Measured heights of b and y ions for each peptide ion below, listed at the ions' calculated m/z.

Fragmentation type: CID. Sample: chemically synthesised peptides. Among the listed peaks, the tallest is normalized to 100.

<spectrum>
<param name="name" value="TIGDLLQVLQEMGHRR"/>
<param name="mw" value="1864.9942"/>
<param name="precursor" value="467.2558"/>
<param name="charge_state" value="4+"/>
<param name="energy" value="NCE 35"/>
<mass>156.76 166.11 175.12 215.14 219.45 234.64 262.47 263.15 272.16 305.15 328.67 342.85 375.87 387.19 393.20 418.56 456.25 468.28 493.95 500.27 513.77 525.30 532.29 551.29 563.30 564.63 588.99 613.36 627.33 656.34 683.87 740.41 741.41 768.40 785.38 840.48 953.57 1081.63</mass>
<abundance>1 1 2 6 1 1 1 1 1 1 1 1 3 3 2 9 4 1 4 8 20 2 1 100 32 6 4 3 22 1 4 2 3 1 1 2 1 1</abundance>
<ann>"y3^3" "y2^2" "y1" "b2" "y5^3" "y3^2" "y6^3" "y4^2" "b3" "y7^3" "y5^2" "y8^3" "y9^3" "b4" "y6^2" "y10^3" "y11^3" "y3" "y12^3" "b5" "y8^2" "y4" "y13^3" "y14^3" "y9^2" "b15^3" "y15^3" "b6" "y10^2" "y5" "y11^2" "y12^2" "b7" "b14^2" "y6" "b8" "b9" "b10"</ann>
</spectrum>

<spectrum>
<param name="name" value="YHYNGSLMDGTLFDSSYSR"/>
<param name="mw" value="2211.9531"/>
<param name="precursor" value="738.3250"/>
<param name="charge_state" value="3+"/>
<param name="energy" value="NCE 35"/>
<mass>213.11 232.60 262.15 289.62 300.14 301.13 318.13 361.65 425.21 431.19 464.19 483.71 487.73 512.25 538.26 541.22 566.77 569.73 578.24 599.28 620.26 635.26 676.80 689.80 714.31 722.29 789.86 807.85 818.37 835.37 851.36 861.37 875.39 894.88 956.92 966.41 974.46 1019.93 1025.45 1075.51 1081.44 1132.53 1138.46 1239.51 1247.55 1352.59 1378.59 1491.68 1499.66</mass>
<abundance>1 1 6 1 1 3 1 1 22 4 1 1 6 15 2 3 3 1 3 22 13 2 47 6 45 5 2 29 3 9 12 100 2 26 3 6 16 5 2 3 6 3 2 5 3 3 1 1 1</abundance>
<ann>"y3^2" "b3^2" "y2" "b4^2" "y5^2" "b2" "b5^2" "b6^2" "y3" "y7^2" "b3" "b8^2" "y8^2" "y4" "y9^2" "b9^2" "y10^2" "b10^2" "b4" "y5" "b11^2" "b5" "b12^2" "y12^2" "y6" "b6" "y14^2" "b14^2" "y15^2" "b7" "b15^2" "y7" "y16^2" "b16^2" "y17^2" "b8" "y8" "b18^2" "y18^2" "y9" "b9" "y10" "b10" "b11" "y11" "b12" "y12" "y13" "b13"</ann>
</spectrum>

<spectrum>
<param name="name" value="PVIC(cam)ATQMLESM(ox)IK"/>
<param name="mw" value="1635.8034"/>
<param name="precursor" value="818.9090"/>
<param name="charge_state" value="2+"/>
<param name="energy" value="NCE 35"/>
<mass>260.20 310.21 407.23 434.22 470.24 494.26 498.25 541.28 584.29 623.31 642.33 664.31 720.85 736.39 770.38 770.39 867.43 901.43 995.49 1014.51 1096.54 1143.55 1167.57 1230.59 1327.61 1377.62 1440.69 1490.71 1539.76</mass>
<abundance>7 23 19 1 27 73 4 32 2 58 23 16 100 61 44 44 70 38 48 38 84 61 59 13 89 12 47 22 2</abundance>
<ann>"y2" "b3" "y3" "y7^2" "b4" "y4" "y8^2" "b5" "y10^2" "y5" "b6" "y11^2" "y12^2" "y6" "y13^2" "b7" "y7" "b8" "y8" "b9" "y9" "b10" "y10" "b11" "y11" "b12" "y12" "b13" "y13"</ann>
</spectrum>

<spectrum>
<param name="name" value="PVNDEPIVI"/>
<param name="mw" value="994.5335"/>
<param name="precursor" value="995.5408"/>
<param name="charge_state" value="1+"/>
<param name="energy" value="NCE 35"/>
<mass>311.17 344.25 426.20 441.31 555.24 570.35 652.29 685.38 765.38 799.42 864.45</mass>
<abundance>3 1 13 14 44 2 5 1 27 2 100</abundance>
<ann>"b3" "y3" "b4" "y4" "b5" "y5" "b6" "y6" "b7" "y7" "b8"</ann>
</spectrum>

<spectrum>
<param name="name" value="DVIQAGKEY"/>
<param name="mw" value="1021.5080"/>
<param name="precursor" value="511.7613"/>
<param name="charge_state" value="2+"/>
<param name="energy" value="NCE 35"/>
<mass>182.08 215.10 284.14 311.12 328.19 348.17 356.70 404.71 421.22 439.22 454.25 456.25 496.24 527.28 567.28 584.30 695.34 712.40 808.42 841.44 907.49</mass>
<abundance>33 28 1 10 33 2 1 62 15 9 2 18 51 30 46 9 56 24 31 100 1</abundance>
<ann>"y1" "b2" "y5^2" "y2" "b3" "y6^2" "b7^2" "y7^2" "b8^2" "y3" "y8^2" "b4" "y4" "b5" "y5" "b6" "y6" "b7" "y7" "b8" "y8"</ann>
</spectrum>

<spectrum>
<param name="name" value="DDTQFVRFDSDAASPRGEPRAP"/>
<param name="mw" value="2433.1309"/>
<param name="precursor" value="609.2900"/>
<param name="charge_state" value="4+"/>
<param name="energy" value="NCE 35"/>
<mass>187.11 231.06 261.48 285.16 293.83 332.11 343.21 346.52 370.20 408.54 431.71 437.55 440.24 440.26 460.17 483.76 505.24 519.28 554.80 562.75 569.30 576.95 603.61 612.31 622.62 626.33 655.83 659.00 663.78 665.63 699.30 701.68 706.30 713.34 735.37 750.02 773.70 773.71 778.34 786.87 862.41 879.48 914.46 933.42 966.51 997.95 1009.47 1046.47 1052.02 1102.55 1108.59 1124.50 1124.52 1211.53 1326.56 1397.60</mass>
<abundance>1 5 1 1 1 3 2 1 1 1 5 2 16 16 7 8 2 23 25 13 2 35 1 1 2 3 41 100 8 3 7 37 10 11 35 2 9 9 27 17 5 1 1 1 1 1 1 1 1 1 1 1 1 1 1 1</abundance>
<ann>"y2" "b2" "y7^3" "y5^2" "y8^3" "b3" "y3" "y10^3" "y11^3" "y12^3" "b7^2" "y13^3" "y8^2" "y4" "b4" "y9^2" "b8^2" "y10^2" "y11^2" "b9^2" "y5" "y16^3" "b16^3" "y12^2" "b17^3" "y6" "y13^2" "y18^3" "b11^2" "b18^3" "b12^2" "y19^3" "b6" "y14^2" "y20^3" "b20^3" "b21^3" "y21^3" "b14^2" "y15^2" "b7" "y8" "y17^2" "b17^2" "y9" "b18^2" "b8" "b19^2" "y19^2" "y20^2" "y11" "b9" "b20^2" "b10" "b11" "b12"</ann>
</spectrum>

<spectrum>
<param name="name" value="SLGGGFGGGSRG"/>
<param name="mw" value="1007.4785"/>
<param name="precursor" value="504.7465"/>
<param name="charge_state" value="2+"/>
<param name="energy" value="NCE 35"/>
<mass>201.12 232.14 258.14 315.17 319.16 319.17 347.67 372.19 376.18 376.19 404.69 433.22 461.23 467.23 490.24 519.26 576.28 633.30 637.31 690.32 694.33 751.35 777.35 808.37 921.45 933.45</mass>
<abundance>17 4 5 4 10 10 4 5 14 14 53 20 7 47 67 9 3 2 20 1 13 14 1 100 1 1</abundance>
<ann>"b2" "y2" "b3" "b4" "y7^2" "y3" "y8^2" "b5" "y9^2" "y4" "y10^2" "y5" "y11^2" "b11^2" "y6" "b6" "b7" "b8" "y7" "b9" "y8" "y9" "b10" "y10" "y11" "b11"</ann>
</spectrum>

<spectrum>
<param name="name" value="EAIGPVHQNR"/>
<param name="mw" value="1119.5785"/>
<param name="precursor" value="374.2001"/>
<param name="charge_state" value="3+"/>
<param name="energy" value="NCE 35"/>
<mass>145.08 175.12 201.09 209.11 277.64 289.16 314.17 327.18 375.70 404.21 417.22 460.76 468.25 473.74 496.28 554.28 567.31 653.35 750.40 807.42</mass>
<abundance>1 1 1 1 3 1 1 1 2 100 1 8 1 1 1 2 1 1 1 1</abundance>
<ann>"y2^2" "y1" "b2" "y3^2" "y4^2" "y2" "b3" "y5^2" "y6^2" "y7^2" "y3" "y8^2" "b5" "b9^2" "y9^2" "y4" "b6" "y5" "y6" "y7"</ann>
</spectrum>

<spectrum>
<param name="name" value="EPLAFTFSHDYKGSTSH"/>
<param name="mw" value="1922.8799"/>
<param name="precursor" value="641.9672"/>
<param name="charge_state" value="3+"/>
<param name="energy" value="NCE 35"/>
<mass>227.10 243.11 308.66 340.19 344.16 390.19 411.22 431.19 447.70 488.21 516.23 558.29 559.75 573.27 616.30 633.28 654.80 659.34 683.80 747.36 757.34 779.37 790.87 792.86 806.41 841.40 849.40 884.91 893.44 894.40 897.93 1030.50 1031.45 1118.49 1145.53 1308.59 1513.67</mass>
<abundance>1 1 2 1 1 56 1 1 3 12 6 1 12 1 4 12 1 1 100 1 44 2 1 20 1 1 8 6 1 2 1 1 1 1 1 1 1</abundance>
<ann>"b2" "y2" "y6^2" "b3" "y3" "y7^2" "b4" "y4" "y8^2" "y5" "y9^2" "b5" "y10^2" "b10^2" "y6" "y11^2" "b11^2" "b6" "y12^2" "b13^2" "y13^2" "y7" "b14^2" "y14^2" "b7" "b15^2" "y15^2" "b16^2" "b8" "y8" "y16^2" "b9" "y9" "y10" "b10" "b11" "y13"</ann>
</spectrum>

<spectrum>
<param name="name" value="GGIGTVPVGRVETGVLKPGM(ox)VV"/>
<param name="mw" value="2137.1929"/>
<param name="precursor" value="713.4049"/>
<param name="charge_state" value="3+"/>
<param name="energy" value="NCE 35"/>
<mass>217.15 228.13 285.16 364.19 380.23 386.20 421.21 447.76 458.27 485.27 497.30 508.79 518.26 561.82 573.32 582.32 612.34 640.85 646.36 681.39 690.39 729.41 738.41 746.93 759.44 810.98 827.47 858.51 859.50 877.01 894.52 915.53 927.53 956.04 961.53 993.58 1011.06 1016.58 1122.63 1145.62 1223.67 1244.69 1280.70 1379.76 1492.85</mass>
<abundance>1 1 1 1 1 2 1 1 1 6 1 1 8 2 1 1 4 4 10 12 15 3 6 11 11 8 100 2 2 8 1 4 5 10 7 1 3 3 1 1 1 1 1 1 1</abundance>
<ann>"y2" "b3" "b4" "y3" "y7^2" "b5" "y4" "b10^2" "y9^2" "b6" "b11^2" "y10^2" "y5" "b12^2" "y11^2" "b7" "b13^2" "b14^2" "y6" "b8" "b15^2" "y14^2" "b9" "b16^2" "y7" "b17^2" "y16^2" "y8" "b18^2" "y17^2" "b10" "y9" "y18^2" "y19^2" "b20^2" "b11" "b21^2" "y10" "b12" "y11" "b13" "y12" "b14" "b15" "b16"</ann>
</spectrum>